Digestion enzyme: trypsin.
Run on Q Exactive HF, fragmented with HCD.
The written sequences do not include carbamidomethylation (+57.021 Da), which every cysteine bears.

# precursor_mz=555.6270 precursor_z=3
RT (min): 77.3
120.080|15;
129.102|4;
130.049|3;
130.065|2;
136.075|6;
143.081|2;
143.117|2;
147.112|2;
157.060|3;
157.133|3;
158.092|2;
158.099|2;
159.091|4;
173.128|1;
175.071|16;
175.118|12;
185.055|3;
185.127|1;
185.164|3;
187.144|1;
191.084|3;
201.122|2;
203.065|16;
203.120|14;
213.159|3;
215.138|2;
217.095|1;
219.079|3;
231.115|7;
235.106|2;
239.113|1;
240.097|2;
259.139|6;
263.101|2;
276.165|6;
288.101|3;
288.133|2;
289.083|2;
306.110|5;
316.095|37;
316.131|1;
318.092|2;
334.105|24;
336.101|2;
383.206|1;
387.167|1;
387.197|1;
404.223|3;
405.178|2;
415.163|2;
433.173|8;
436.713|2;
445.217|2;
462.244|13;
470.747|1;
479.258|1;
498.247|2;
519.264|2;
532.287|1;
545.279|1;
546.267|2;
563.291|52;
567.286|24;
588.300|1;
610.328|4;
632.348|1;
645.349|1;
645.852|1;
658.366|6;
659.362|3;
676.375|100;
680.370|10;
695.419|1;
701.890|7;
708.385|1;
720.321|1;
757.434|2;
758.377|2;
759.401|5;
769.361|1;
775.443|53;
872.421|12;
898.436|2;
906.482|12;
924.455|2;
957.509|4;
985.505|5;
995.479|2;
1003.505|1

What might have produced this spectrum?
1) FDIRPENIIYQTR | high

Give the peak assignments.
120.080: immonium F
136.075: immonium Y
158.092: y1-NH3
175.118: y1
235.106: a2
259.139: y2-NH3
263.101: b2
276.165: y2
387.197: y3-NH3
404.223: y3
436.713: b7 2+
532.287: b4
567.286: y4
645.349: y10 2+
645.852: y10 2+ iso1
680.370: y5
701.890: y11 2+
758.377: b6
759.401: y12 2+
775.443: y6-H2O
872.421: b7
957.509: a8
985.505: b8

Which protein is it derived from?
Titin (Ttn, A2ASS6), residues 33159 to 33171.

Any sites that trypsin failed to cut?
Missed sites: 0.

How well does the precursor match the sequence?
-5.4 ppm, based on a calculated m/z of 555.6300.